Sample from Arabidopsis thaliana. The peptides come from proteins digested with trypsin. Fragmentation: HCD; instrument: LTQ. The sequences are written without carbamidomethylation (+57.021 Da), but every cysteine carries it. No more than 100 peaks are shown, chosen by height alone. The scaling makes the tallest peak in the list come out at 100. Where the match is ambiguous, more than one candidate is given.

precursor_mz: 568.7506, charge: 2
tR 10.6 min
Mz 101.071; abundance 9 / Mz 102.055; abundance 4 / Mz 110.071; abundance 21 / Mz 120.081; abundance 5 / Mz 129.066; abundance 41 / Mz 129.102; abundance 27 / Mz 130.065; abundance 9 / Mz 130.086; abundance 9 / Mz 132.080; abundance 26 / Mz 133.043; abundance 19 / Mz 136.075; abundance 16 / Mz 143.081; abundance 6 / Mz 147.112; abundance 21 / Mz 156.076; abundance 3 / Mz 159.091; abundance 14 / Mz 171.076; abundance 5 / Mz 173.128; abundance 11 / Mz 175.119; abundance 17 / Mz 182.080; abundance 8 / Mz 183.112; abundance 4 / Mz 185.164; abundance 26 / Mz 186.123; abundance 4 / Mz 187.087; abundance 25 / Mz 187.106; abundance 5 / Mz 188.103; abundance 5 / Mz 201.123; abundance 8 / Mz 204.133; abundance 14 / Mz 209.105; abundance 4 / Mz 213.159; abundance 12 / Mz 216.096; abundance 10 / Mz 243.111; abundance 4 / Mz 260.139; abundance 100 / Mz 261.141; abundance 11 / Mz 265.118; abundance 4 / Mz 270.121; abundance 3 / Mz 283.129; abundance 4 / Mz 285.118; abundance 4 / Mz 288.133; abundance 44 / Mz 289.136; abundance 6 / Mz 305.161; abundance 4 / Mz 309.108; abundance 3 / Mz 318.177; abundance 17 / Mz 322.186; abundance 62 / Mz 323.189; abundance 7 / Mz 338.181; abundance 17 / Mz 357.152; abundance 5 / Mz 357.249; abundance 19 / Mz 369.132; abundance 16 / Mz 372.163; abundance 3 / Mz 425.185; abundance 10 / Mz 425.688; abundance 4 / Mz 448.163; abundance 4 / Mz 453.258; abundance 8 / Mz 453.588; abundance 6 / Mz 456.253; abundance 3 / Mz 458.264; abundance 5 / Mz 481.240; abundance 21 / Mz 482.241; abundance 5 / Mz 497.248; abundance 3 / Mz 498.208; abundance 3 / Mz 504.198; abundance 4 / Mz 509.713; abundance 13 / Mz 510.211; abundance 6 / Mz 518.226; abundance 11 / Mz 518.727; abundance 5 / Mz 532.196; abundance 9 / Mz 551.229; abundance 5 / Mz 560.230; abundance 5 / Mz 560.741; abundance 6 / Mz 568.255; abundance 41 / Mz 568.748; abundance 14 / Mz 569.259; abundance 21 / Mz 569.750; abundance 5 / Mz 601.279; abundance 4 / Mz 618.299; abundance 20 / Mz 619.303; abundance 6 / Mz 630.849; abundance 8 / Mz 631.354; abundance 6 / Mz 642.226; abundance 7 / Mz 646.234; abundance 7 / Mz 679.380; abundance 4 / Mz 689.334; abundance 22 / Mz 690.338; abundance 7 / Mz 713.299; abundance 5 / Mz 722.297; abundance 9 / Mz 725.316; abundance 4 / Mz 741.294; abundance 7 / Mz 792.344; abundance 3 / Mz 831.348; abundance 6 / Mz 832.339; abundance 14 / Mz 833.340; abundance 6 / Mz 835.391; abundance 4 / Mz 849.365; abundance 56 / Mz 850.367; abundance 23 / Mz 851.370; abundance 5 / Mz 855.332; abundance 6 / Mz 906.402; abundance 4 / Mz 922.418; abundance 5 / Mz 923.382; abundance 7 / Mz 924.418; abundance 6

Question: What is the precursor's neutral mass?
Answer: 1135.487 Da, calculated as (m/z − 1.00728) × 2.

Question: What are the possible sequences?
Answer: TWCAHYNGK
P(correct): 0.99

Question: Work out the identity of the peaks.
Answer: 110.071 imm(H) | 129.102 y1-H2O | 130.086 y1-NH3 | 133.043 imm(C(cam)) | 136.075 imm(Y) | 147.112 y1 | 159.091 imm(W) | 186.123 y2-H2O | 187.106 y2-NH3 | 204.133 y2 | 209.105 internal AH | 260.139 a2 | 261.141 a2 M+1 | 270.121 b2-H2O | 288.133 b2 | 289.136 b2 M+1 | 318.177 y3 | 369.132 internal CAH | 372.163 internal AHY | 425.185 y7 2+ | 425.688 y7 2+ M+1 | 448.163 b3 | 481.240 y4 | 482.241 y4 M+1 | 509.713 y8-NH3 2+ | 510.211 y8-NH3 2+ M+1 | 518.226 y8 2+ | 518.727 y8 2+ M+1 | 532.196 internal CAHY | 560.230 parent-NH3 2+ | 568.748 parent 2+ | 618.299 y5 | 619.303 y5 M+1 | 689.334 y6 | 690.338 y6 M+1 | 832.339 y7-NH3 | 833.340 y7-NH3 M+1 | 849.365 y7 | 850.367 y7 M+1 | 851.370 y7 M+2

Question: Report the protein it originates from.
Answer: Pathogenesis-related thaumatin superfamily protein (At2g28790, A0A1P8B068), residues 107 to 115; number of other genes with the same peptide: 2.

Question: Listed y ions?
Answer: y1, y2, y3, y4, y5, y6, y7 and y8.

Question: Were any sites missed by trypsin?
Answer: No missed cleavages.

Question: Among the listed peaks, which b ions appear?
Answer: b2 and b3.